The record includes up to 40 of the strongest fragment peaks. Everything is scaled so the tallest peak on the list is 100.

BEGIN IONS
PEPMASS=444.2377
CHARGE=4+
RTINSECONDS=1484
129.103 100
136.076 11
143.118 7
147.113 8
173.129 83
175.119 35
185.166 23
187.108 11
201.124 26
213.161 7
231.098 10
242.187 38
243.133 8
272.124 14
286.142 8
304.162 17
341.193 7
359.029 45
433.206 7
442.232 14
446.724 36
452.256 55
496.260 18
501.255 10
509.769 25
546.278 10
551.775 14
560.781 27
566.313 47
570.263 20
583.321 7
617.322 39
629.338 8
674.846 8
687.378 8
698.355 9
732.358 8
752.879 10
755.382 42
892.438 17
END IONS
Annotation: 129.103 (a1), 175.119 (y1), 185.166 (VI-CO internal), 213.161 (VI internal), 242.187 (a2), 243.133 (IE internal), 272.124 (GDV internal), 286.142 (LGD internal), 304.162 (y2), 433.206 (y3), 442.232 (b4), 446.724 (y7++), 496.260 (y8++), 551.775 (y9-H2O++), 560.781 (y9++), 570.263 (y4), 617.322 (y10++), 698.355 (y5), 752.879 (y13++), 755.382 (y6), 892.438 (y7)
Peptide call: (+57.02)-VLGDVIEVHGKHEER, probability 65%; else VLGD(+57.02)VIEVHGKHEER, probability 20%
Localization is not certain.
Measured neutral mass: 1772.922 Da

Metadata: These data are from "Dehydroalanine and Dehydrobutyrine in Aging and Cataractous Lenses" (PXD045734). Source species: Homo sapiens. Sample details: material: lens fiber cells; extract: urea-insoluble fraction. The peptides result from digestion with trypsin. The instrument in this experiment was Q Exactive; ions were fragmented by HCD.